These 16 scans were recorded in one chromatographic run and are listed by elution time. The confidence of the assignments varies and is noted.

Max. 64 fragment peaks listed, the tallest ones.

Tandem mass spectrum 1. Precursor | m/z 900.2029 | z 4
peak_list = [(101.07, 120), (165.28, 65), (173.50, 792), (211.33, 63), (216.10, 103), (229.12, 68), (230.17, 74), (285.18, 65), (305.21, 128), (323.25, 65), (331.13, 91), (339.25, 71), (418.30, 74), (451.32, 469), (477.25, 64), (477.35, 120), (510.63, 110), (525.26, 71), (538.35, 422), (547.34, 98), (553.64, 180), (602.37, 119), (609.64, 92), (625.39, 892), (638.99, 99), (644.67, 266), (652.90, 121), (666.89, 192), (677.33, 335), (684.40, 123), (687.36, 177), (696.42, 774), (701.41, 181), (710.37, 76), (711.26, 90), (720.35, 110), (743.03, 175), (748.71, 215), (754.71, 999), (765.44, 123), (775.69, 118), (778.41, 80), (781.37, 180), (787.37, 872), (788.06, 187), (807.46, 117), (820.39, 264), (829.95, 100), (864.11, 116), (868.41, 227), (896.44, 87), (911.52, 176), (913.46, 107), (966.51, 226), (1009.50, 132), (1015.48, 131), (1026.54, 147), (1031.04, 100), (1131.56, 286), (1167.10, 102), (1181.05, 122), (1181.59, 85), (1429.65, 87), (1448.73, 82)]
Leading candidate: [+304.2071]-LEHSK[+304.2071]ES[+79.9663]QESADQSDVIDSQASSK[+304.2071] (98%)
Mods: a TMTpro tag on the N-terminus, a TMTpro tag on K5, phosphorylation on S7 and a TMTpro tag on K24 | Intensity explained: 55% | Stretches of unproven order: S4-K5, S7-A11, Q13-D15, S19-Q20
Fragment matches: {"imm(Q)": 101.07, "int(QS)": 216.10, "int(ID)": 229.12, "tag ion": 305.21, "int(DQS)": 331.13, "b1": 418.30, "y1": 451.32, "y2": 538.35, "b2": 547.34, "b5^2": 602.37, "y3": 625.39, "b11^3": 638.99, "b6^2": 666.89, "b12^3": 677.33, "b3": 684.40, "y4": 696.42, "b7-H3PO4^2": 701.41, "b8-H3PO4^2": 765.44, "b15^3": 787.37, "y5-NH3": 807.46, "b16^3": 820.39, "b9-H3PO4^2": 829.95, "b18^3": 896.44, "y6": 911.52, "b10-H2O^2": 913.46, "b12-H3PO4^2": 966.51, "b12^2": 1015.48, "y7": 1026.54, "b15-H3PO4^2": 1131.56}

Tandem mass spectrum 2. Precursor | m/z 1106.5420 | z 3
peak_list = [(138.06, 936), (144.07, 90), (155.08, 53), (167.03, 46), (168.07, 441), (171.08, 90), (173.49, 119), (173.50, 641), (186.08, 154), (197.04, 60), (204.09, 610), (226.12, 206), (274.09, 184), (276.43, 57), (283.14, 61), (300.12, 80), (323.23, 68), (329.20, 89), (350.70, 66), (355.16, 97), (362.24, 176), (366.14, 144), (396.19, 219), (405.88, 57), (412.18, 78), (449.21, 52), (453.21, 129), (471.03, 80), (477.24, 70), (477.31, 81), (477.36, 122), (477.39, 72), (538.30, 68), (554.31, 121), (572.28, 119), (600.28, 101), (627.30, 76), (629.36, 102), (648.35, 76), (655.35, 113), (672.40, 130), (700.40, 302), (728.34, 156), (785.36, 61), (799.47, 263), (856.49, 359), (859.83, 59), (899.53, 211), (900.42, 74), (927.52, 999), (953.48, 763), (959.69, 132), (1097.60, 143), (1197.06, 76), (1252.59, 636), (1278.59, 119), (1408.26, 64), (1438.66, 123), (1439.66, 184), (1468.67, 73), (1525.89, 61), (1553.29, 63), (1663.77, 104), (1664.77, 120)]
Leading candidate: [+304.2071]-GPP[+15.9949]GAVGAP[+15.9949]GPQGFQGPAGEP[+15.9949]GEP[+15.9949]GQTGPAGPR (35%)
Fragment matches: {"int(GPA)": 226.12, "int(GPQ)": 283.14, "int(GEP[+15.9949])": 300.12, "y3": 329.20, "int(PAGE)": 355.16, "b1": 362.24, "int(P[+15.9949]GPQ)": 396.19, "int(P[+15.9949]GPQG)": 453.21, "y10^2": 477.24, "y6": 554.31, "int(P[+15.9949]GPQGF)": 600.28, "b4": 629.36, "y7": 655.35, "a5": 672.40, "b5": 700.40, "b6": 799.47, "b7": 856.49, "a8": 899.53, "b8": 927.52, "y10": 953.48, "b10": 1097.60, "y13": 1252.59, "y15": 1438.66, "y15 iso1": 1439.66, "y18": 1663.77, "y18 iso1": 1664.77}

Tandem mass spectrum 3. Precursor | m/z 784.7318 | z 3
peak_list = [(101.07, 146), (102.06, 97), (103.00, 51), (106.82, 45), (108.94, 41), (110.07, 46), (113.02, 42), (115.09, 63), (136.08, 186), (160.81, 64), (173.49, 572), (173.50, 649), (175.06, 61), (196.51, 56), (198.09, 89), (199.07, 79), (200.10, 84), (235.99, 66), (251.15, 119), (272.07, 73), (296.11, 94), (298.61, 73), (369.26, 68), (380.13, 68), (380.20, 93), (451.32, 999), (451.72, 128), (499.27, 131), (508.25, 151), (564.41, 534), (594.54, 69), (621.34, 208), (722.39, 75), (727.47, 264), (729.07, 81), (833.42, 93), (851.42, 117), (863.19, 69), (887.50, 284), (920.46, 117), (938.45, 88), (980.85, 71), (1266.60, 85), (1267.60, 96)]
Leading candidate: LHEQLTESEQAAQC[+57.0215]YIK[+304.2071] (99%)
Mods: carbamidomethylation on C14 and a TMTpro tag on K17 | Intensity explained: 58% | Stretches of unproven order: L1-H2, E9-A11, A12-Q13
Fragment matches: {"imm(Q)": 101.07, "imm(E)": 102.06, "imm(H)": 110.07, "imm(Y)": 136.08, "int(QA)": 200.10, "b2": 251.15, "b3": 380.20, "y1": 451.32, "b4": 508.25, "y2": 564.41, "b5": 621.34, "b6": 722.39, "y3": 727.47, "b7-H2O": 833.42, "b7": 851.42, "y4": 887.50, "b8-H2O": 920.46, "b8": 938.45, "b11": 1266.60, "b11 iso1": 1267.60}

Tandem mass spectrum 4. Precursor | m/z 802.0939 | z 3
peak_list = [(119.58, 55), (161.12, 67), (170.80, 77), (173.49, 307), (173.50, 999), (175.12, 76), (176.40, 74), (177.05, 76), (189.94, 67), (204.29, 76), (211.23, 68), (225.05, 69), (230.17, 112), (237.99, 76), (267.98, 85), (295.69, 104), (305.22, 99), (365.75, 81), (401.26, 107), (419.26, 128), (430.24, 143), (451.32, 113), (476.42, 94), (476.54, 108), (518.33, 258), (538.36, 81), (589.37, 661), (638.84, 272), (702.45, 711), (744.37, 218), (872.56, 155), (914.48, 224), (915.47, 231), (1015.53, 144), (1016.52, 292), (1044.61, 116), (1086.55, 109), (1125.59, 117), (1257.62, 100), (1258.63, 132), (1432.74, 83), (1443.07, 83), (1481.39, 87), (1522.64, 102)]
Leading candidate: [+304.2071]-NVALVAGDTGNATGLGEQGPTR selected as M+2 (98%)
Mods: a TMTpro tag on the N-terminus | Intensity explained: 46% | Stretches of unproven order: V5-A6, G7-D8, G10-A12, G14-L15, G16-Q18, G19-T21
Fragment matches: {"y1": 175.12, "tag ion": 305.22, "b1": 419.26, "y4": 430.24, "b2": 518.33, "b3": 589.37, "b4": 702.45, "y7": 744.37, "b6": 872.56, "y9": 914.48, "y9 iso1": 915.47, "y10": 1015.53, "b8": 1044.61, "y13": 1257.62, "y13 iso1": 1258.63}

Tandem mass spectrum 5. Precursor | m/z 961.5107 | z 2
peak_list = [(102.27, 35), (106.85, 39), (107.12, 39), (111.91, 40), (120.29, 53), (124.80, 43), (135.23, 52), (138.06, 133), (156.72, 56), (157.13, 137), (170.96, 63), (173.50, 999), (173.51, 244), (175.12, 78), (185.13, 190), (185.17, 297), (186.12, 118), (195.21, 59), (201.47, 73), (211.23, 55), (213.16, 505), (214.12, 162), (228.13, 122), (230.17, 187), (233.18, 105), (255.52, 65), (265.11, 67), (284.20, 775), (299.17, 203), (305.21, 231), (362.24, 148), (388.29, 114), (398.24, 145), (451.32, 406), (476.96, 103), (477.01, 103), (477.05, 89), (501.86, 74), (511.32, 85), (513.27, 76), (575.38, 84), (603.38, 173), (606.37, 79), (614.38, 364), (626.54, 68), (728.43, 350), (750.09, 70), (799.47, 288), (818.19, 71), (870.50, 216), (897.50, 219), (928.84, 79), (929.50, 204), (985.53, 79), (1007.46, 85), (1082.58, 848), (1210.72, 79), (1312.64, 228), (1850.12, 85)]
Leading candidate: VIAINVDDPDAANYK[+304.2071] (99%)
Mods: a TMTpro tag on K15 | Intensity explained: 56% | Stretches of unproven order: V1-I2, I4-N5
Fragment matches: {"int(IA-CO)": 157.13, "int(IA)": 185.13, "a2": 185.17, "int(NV-CO)": 186.12, "b2": 213.16, "int(NV)": 214.12, "int(IN)": 228.13, "b3": 284.20, "int(AIN)": 299.17, "tag ion": 305.21, "int(AINV)": 398.24, "y1": 451.32, "b5": 511.32, "y2": 614.38, "y3": 728.43, "y4": 799.47, "y5": 870.50, "y6": 985.53, "y7": 1082.58, "y9": 1312.64}

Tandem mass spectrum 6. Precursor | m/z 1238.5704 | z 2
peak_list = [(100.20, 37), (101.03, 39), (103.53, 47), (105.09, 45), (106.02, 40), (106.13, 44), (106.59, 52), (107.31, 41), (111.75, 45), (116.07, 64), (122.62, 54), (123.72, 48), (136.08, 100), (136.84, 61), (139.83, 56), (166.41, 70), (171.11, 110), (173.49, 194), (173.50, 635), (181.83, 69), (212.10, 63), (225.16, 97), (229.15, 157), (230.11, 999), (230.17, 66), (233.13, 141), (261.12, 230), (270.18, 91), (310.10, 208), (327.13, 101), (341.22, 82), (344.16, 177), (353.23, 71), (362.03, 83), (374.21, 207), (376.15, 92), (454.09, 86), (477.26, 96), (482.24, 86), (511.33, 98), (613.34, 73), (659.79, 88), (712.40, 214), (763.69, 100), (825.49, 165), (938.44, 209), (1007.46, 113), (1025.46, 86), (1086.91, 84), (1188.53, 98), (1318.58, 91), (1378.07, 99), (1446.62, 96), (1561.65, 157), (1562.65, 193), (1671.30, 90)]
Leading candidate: [+304.2071]-GSSEGSESYEEDPYLVVNPN (90%)
Mods: a TMTpro tag on the N-terminus | Intensity explained: 38% | Stretches of unproven order: G1-E7, P13-V17, P19-N20
Fragment matches: {"imm(Y)": 136.08, "y2-H2O": 212.10, "y2": 230.11, "y3-NH3": 327.13, "y3": 344.16, "int(PYL)": 374.21, "int(DPY)": 376.15, "b7": 938.44, "b8-H2O": 1007.46, "b8": 1025.46, "b9": 1188.53, "b11": 1446.62, "b12": 1561.65, "b12 iso1": 1562.65}

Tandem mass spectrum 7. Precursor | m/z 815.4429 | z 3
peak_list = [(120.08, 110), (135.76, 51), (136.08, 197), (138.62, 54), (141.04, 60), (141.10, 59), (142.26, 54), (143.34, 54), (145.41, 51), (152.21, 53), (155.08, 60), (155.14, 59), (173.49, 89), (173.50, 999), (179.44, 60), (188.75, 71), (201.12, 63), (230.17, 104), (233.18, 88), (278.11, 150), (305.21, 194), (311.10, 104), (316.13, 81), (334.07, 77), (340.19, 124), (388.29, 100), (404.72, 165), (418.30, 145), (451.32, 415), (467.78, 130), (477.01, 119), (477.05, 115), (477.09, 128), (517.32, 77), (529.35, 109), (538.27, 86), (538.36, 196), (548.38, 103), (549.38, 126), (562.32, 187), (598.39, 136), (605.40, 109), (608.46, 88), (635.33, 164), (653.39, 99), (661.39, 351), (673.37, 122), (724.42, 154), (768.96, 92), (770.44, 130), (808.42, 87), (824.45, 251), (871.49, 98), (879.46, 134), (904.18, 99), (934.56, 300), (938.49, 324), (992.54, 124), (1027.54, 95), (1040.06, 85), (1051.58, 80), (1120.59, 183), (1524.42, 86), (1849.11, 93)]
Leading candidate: [+304.2071]-EQVYNISIN[+0.9840]GSPLADSK[+304.2071] (90%)
Mods: a TMTpro tag on the N-terminus, deamidation on N9 and a TMTpro tag on K17 | Intensity explained: 35% | Stretches of unproven order: E1-Q2, S7-S11, P12-L13
Fragment matches: {"imm(Y)": 136.08, "tag ion": 305.21, "y1": 451.32, "y6^2": 467.78, "y2": 538.36, "b2": 562.32, "y3": 653.39, "b3": 661.39, "y4": 724.42, "b4": 824.45, "y6": 934.56, "b5": 938.49, "b6": 1051.58, "b7-H2O": 1120.59}

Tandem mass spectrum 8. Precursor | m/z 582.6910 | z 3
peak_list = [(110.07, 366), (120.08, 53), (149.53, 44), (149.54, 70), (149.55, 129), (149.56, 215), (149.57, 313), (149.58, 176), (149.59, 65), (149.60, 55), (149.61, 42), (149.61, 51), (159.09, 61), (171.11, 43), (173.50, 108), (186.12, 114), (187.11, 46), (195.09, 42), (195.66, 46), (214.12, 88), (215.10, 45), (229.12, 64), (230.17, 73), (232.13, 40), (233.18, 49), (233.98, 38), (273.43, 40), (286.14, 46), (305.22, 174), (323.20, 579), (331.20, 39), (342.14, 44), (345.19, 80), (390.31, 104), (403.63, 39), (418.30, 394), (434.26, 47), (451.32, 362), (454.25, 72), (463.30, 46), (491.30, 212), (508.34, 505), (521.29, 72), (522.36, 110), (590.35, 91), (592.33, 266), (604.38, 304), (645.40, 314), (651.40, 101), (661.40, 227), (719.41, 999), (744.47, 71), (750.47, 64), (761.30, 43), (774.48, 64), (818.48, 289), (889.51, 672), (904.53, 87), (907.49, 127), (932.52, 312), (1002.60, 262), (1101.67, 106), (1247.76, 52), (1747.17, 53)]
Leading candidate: [+304.2071]-WIGLDLVHGK[+304.2071] (99%)
Mods: a TMTpro tag on the N-terminus and a TMTpro tag on K10 | Intensity explained: 46% | Stretches of unproven order: none
Fragment matches: {"imm(H)": 110.07, "imm(W)": 159.09, "int(IG)": 171.11, "int(HG)": 195.09, "int(LD)": 229.12, "int(GLD)": 286.14, "tag ion": 305.22, "y3^2": 323.20, "y1": 451.32, "a1": 463.30, "b1": 491.30, "y2": 508.34, "b2": 604.38, "y3": 645.40, "b3": 661.40, "y4": 744.47, "b4": 774.48, "b5": 889.51, "b6": 1002.60, "b7": 1101.67}

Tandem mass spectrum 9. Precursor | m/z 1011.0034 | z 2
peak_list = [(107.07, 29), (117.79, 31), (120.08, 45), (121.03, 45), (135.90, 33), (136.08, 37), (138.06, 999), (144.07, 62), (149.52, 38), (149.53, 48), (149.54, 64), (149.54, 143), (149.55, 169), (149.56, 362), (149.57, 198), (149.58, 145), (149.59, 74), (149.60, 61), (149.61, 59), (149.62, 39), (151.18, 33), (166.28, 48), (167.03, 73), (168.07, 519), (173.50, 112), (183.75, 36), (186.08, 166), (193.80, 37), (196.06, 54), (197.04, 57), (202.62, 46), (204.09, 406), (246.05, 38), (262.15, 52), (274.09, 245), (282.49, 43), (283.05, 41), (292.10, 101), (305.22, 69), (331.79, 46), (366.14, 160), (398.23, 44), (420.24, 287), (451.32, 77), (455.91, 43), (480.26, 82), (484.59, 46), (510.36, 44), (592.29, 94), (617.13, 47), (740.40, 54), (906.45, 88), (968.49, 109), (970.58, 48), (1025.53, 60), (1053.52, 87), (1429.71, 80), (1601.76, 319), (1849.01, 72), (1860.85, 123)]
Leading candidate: [+304.2071]-N[+0.9840]GDVSQFPYVEFTGR (50%)
Fragment matches: {"imm(F)": 120.08, "imm(Y)": 136.08, "tag ion": 305.22, "b1": 420.24, "y4": 480.26, "b3": 592.29, "b6": 906.45, "y8": 968.49, "a7": 1025.53, "b7": 1053.52, "y12": 1429.71, "y14": 1601.76}

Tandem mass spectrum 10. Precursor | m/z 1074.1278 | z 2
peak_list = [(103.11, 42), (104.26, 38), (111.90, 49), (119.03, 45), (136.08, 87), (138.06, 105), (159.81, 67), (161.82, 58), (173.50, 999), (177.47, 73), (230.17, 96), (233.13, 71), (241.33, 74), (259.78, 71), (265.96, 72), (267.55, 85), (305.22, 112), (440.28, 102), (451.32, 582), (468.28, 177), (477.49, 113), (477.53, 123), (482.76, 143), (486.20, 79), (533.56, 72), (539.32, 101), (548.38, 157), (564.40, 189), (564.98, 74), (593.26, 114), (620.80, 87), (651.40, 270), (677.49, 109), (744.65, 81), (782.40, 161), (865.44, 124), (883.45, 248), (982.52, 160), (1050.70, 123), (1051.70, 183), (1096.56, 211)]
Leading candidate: [+304.2071]-YANETVNPYLIIK[+304.2071] selected as M+1 (99%)
Mods: a TMTpro tag on the N-terminus and a TMTpro tag on K13 | Intensity explained: 45% | Stretches of unproven order: N3-E4, P8-L10
Fragment matches: {"imm(Y)": 136.08, "tag ion": 305.22, "a1": 440.28, "y1": 451.32, "b1": 468.28, "b2": 539.32, "y2": 564.40, "y3": 677.49, "b4": 782.40, "b5-H2O": 865.44, "b5": 883.45, "b6": 982.52, "y6": 1050.70, "y6 iso1": 1051.70, "b7": 1096.56}

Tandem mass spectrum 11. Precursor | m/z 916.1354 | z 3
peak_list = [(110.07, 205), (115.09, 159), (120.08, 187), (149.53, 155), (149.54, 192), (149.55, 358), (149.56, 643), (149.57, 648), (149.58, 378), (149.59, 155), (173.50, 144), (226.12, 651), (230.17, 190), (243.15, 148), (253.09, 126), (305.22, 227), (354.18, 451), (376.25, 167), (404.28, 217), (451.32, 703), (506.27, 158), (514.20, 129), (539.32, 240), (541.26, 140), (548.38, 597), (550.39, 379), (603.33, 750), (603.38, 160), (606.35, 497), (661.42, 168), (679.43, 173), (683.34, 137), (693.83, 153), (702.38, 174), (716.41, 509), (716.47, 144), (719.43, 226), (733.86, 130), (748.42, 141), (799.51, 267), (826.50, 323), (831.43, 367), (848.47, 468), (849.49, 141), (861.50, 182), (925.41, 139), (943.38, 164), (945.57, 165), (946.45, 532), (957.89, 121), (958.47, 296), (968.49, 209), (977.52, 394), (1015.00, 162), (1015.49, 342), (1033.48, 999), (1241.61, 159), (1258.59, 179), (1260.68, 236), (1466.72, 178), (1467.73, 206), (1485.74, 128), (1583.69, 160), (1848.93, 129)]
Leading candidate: [+304.2071]-VSDIEELTSPQC[+57.0215]LHDLPPFSR selected as M+2 (99%)
Mods: a TMTpro tag on the N-terminus and carbamidomethylation on C12 | Intensity explained: 31% | Stretches of unproven order: S2-D3, L7-S9, P10-Q11, C12-L13, P18-R21
Fragment matches: {"imm(H)": 110.07, "imm(F)": 120.08, "tag ion": 305.22, "b1": 404.28, "y4": 506.27, "y5": 603.33, "b3": 606.35, "y6": 716.41, "b4": 719.43, "y12^2": 733.86, "y7": 831.43, "b5": 848.47, "y8": 968.49, "b6": 977.52, "b15^2": 1015.00, "y10": 1241.61, "b9-H2O": 1260.68, "y12": 1466.72, "y12 iso1": 1467.73}
Probable co-eluting peptide: [+304.2071]-AYYEDSPQQVFSAEFEVK[+304.2071]/3 at m/z 915.80, with y1 451.32, b2 539.32, y2 550.39, y3 679.43, b3 702.38, y4 826.50, b5 946.45, b6 1033.48, b8 1258.59

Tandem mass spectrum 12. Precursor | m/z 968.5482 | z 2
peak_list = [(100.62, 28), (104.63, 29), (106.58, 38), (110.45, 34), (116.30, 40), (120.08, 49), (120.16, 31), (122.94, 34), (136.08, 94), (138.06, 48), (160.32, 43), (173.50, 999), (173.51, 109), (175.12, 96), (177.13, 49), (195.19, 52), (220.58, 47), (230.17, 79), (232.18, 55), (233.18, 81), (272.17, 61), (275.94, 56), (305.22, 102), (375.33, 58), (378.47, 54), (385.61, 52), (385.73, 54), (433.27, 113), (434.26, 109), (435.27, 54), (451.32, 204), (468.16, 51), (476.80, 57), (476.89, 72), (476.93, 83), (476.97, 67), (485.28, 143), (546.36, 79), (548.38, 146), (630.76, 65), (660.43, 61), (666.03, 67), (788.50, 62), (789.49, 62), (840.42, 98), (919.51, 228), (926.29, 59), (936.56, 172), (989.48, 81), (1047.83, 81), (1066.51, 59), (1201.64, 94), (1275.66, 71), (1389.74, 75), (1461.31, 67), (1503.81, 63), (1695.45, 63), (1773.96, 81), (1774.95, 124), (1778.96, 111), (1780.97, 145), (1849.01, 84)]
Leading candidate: [+304.2071]-QLIELDYLNPGSIR selected as M+1 (80%)
Fragment matches: {"imm(Y)": 136.08, "y1": 175.12, "tag ion": 305.22, "b1": 433.27, "b2": 546.36, "y8": 919.51, "y12": 1389.74}

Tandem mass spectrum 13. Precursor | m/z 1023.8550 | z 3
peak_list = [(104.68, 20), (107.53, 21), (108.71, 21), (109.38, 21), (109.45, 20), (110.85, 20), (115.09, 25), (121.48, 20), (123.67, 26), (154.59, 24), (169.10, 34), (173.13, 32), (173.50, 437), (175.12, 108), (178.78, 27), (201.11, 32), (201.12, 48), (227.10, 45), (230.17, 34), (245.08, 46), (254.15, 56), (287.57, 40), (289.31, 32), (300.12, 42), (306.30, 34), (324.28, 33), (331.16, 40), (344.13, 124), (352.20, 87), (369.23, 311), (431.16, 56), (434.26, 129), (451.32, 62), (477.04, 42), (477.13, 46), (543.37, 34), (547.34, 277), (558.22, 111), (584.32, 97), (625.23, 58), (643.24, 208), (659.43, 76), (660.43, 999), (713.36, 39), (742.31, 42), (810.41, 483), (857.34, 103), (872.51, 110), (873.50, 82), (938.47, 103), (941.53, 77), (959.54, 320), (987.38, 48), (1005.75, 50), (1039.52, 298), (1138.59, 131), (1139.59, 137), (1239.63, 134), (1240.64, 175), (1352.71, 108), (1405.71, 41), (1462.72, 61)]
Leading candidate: [+304.2071]-EIIPDSPMDVDEALTVTQPESQPPR selected as M+1 (99%)
Mods: a TMTpro tag on the N-terminus | Intensity explained: 73% | Stretches of unproven order: P4-D5, P7-A13, S21-Q22
Fragment matches: {"int(TV-CO)": 173.13, "y1": 175.12, "int(TV)": 201.12, "int(PE)": 227.10, "int(DE)": 245.08, "int(PDS)": 300.12, "int(PMD)": 344.13, "y3-NH3": 352.20, "y3": 369.23, "int(DSPM)": 431.16, "b1": 434.26, "b2": 547.34, "int(PMDVD)": 558.22, "y5": 584.32, "int(PDSPMD)": 643.24, "b3": 660.43, "y6": 713.36, "y7": 810.41, "b5": 872.51, "y8": 938.47, "b6-H2O": 941.53, "b6": 959.54, "y9": 1039.52, "y10": 1138.59, "y10 iso1": 1139.59, "y11": 1239.63, "y11 iso1": 1240.64, "y12": 1352.71}

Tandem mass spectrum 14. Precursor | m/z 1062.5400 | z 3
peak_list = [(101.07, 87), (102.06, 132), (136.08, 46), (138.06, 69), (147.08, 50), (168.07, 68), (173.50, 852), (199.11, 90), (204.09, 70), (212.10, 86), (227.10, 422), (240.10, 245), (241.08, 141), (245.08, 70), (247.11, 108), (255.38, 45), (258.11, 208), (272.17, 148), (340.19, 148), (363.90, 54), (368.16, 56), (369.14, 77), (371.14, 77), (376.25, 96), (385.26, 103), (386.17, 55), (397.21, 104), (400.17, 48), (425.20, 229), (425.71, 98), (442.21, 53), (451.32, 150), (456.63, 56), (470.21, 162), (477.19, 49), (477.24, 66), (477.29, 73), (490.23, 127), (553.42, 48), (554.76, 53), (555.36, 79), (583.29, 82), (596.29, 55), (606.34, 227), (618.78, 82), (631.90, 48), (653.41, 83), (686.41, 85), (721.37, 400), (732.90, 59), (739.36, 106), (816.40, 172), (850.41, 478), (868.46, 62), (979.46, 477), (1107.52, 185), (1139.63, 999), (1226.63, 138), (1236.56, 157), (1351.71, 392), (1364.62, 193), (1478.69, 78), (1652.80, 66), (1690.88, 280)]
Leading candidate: [+304.2071]-ATEDEEQEQIP[+15.9949]ELPDPNLEMGILPR selected as M+2 (90%)
Mods: a TMTpro tag on the N-terminus and oxidation on P11 | Intensity explained: 52% | Stretches of unproven order: T2-E3, I10-E12, P14-D15, P16-E19, G21-I22, P24-R25
Fragment matches: {"imm(Q)": 101.07, "imm(E)": 102.06, "int(PN)": 212.10, "int(EQ-H2O)": 240.10, "int(ED)": 245.08, "int(EQ)": 258.11, "y2": 272.17, "int(ELP)": 340.19, "int(QEQ-H2O)": 368.16, "b1": 376.25, "y3": 385.26, "int(QEQ)": 386.17, "y5": 555.36, "b3": 606.34, "y6": 686.41, "b4": 721.37, "y13^2": 732.90, "b5": 850.41, "b6": 979.46, "b7": 1107.52, "y10": 1139.63, "b8": 1236.56, "y12": 1351.71, "b9": 1364.62}

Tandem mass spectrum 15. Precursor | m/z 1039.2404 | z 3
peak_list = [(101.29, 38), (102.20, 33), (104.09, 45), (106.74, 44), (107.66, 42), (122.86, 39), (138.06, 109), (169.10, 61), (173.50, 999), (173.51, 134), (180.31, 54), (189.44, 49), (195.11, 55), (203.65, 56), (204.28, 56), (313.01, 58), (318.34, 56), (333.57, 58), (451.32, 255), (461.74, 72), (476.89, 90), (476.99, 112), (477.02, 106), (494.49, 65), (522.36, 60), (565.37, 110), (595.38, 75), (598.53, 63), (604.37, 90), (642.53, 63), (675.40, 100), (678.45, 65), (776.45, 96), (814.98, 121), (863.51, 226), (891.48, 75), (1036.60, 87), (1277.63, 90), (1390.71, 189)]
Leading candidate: [+304.2071]-GLEATN[+0.9840]GEEALPPPVSVLTQELNK[+304.2071] (90%)
Mods: a TMTpro tag on the N-terminus, deamidation on N6 and a TMTpro tag on K24 | Intensity explained: 36% | Stretches of unproven order: G1-E3, G7-A10, P13-L18, T19-E21
Fragment matches: {"y1": 451.32, "y2": 565.37, "b3": 604.37, "b4": 675.40, "y3": 678.45, "b5": 776.45, "y12^2": 814.98, "y13^2": 863.51, "b6": 891.48, "y6": 1036.60, "b10": 1277.63, "b11": 1390.71}

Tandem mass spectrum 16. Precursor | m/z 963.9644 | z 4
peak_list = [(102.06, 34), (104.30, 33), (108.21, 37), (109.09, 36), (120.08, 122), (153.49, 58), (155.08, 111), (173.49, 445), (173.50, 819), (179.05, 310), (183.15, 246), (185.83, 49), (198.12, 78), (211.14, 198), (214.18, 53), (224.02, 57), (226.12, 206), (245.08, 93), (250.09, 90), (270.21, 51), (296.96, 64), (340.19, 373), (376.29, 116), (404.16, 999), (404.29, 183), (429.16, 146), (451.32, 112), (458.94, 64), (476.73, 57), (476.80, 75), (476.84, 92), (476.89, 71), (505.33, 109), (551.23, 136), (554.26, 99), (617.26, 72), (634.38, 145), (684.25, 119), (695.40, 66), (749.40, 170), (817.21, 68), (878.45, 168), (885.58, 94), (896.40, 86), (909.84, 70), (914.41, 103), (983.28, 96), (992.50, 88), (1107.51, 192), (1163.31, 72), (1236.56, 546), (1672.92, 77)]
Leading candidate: [+304.2071]-VTEDENDEPIEIPSEDDGTVLLSTVTAQFPGAC[+57.0215] (90%)
Mods: a TMTpro tag on the N-terminus and carbamidomethylation on C33 | Intensity explained: 59% | Stretches of unproven order: P9-Q28, P30-G31
Fragment matches: {"imm(E)": 102.06, "imm(F)": 120.08, "int(PG)": 155.08, "y1": 179.05, "int(PI-CO)": 183.15, "int(PI)": 211.14, "int(PGA)": 226.12, "int(ED)": 245.08, "y2": 250.09, "int(EPI)": 340.19, "a1": 376.29, "y4": 404.16, "b1": 404.29, "int(PSED)": 429.16, "b2": 505.33, "y5": 551.23, "b3": 634.38, "b4": 749.40, "b5": 878.45, "b6": 992.50, "b7": 1107.51, "b8": 1236.56}

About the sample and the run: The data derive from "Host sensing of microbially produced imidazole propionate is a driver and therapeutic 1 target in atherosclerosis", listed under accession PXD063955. Sample source (organism): Mus musculus. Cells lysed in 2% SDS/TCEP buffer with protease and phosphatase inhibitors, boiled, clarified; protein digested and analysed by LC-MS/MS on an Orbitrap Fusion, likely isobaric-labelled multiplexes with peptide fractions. Peptides were produced with trypsin as the protease. MS2 spectra: HCD, acquired on Orbitrap Fusion.